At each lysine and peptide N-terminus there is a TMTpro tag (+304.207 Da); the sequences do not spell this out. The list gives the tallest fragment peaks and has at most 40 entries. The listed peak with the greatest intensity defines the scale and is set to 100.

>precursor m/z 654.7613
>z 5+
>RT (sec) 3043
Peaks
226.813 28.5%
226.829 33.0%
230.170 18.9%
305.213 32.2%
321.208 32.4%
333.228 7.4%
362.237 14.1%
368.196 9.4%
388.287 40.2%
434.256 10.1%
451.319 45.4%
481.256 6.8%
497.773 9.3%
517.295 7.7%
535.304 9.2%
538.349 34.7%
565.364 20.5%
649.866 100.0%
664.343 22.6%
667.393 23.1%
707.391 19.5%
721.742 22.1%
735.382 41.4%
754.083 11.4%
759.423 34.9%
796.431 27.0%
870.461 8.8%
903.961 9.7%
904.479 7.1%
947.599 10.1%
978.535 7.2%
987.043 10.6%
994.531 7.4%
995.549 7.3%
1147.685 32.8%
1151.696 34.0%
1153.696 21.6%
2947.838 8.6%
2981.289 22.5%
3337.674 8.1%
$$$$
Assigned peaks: [(305.213, "whole tag"), (434.256, "b1"), (451.319, "y1"), (497.773, "y6²⁺"), (517.295, "b2-H2O"), (535.304, "b2"), (538.349, "y2"), (649.866, "b6²⁺"), (664.343, "b3"), (667.393, "y3"), (707.391, "a4"), (735.382, "b4"), (759.423, "b12³⁺"), (796.431, "y4"), (978.535, "internal-PYNGKN"), (994.531, "y6")]
Assignment: ETEAMKPYNGKNPTEESK
Est. probability: 99%
Modified residues: only the fixed ones
Elemental formula: C118[13C]28H237N27[15N]8O45S
Theoretical neutral mass: 3268.7756 Da
Explained intensity: 50%
Cleavages seen: 10 of 17
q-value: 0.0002
Source protein: Uncharacterized protein (Bd0120, Q6MRG5)
Position in protein: 36-53
Species: Bdellovibrio bacteriovorus
Stretches of unproven order: M5-K6, P7-N12, P13-T14

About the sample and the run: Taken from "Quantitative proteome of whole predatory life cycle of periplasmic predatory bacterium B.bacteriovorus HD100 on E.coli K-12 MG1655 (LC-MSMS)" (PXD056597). The sample material stems from Bdellovibrio bacteriovorus HD100. Sample details: strain: HD100 and K-12 MG1655; material: cell pellet; genotype: wild type; medium: Ca/HEPES buffer. Enzyme: trypsin. The instrument used was Orbitrap Fusion Lumos.